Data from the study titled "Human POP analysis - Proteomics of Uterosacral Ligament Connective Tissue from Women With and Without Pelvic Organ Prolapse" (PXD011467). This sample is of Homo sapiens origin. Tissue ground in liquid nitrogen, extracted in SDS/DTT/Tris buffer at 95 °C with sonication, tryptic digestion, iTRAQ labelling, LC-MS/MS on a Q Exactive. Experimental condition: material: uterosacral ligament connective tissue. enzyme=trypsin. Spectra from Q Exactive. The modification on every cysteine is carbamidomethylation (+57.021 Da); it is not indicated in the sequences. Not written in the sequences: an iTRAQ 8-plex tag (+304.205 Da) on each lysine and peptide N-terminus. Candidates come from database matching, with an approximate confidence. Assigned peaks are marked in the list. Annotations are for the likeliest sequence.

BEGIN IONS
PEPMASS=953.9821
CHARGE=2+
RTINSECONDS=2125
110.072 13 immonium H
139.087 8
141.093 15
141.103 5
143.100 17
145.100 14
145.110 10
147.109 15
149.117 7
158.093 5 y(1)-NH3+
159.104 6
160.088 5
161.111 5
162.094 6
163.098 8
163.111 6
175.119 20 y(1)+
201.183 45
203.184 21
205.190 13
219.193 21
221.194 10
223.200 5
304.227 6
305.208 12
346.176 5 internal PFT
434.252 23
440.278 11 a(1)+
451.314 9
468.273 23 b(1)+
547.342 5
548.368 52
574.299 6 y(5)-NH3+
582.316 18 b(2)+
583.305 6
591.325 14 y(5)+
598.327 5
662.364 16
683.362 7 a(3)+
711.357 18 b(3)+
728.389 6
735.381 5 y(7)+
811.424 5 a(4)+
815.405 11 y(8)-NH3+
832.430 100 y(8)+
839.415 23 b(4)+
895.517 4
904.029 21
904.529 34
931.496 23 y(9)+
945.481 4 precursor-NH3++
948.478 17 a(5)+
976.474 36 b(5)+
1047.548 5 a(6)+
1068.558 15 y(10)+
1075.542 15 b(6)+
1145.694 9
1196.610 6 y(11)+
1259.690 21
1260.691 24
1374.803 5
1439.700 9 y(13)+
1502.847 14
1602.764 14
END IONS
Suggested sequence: YNEQHVPGSPFTAR - 99%
Modified residues: only the fixed ones
Elemental formula: C78[13C]7H127N24[15N]O25
Share of listed intensity explained: 44%
Bonds covered: 9 of 13
Neutral mass: 1905.950 Da
Order not fixed by the main ion series: G8-S9, P10-A13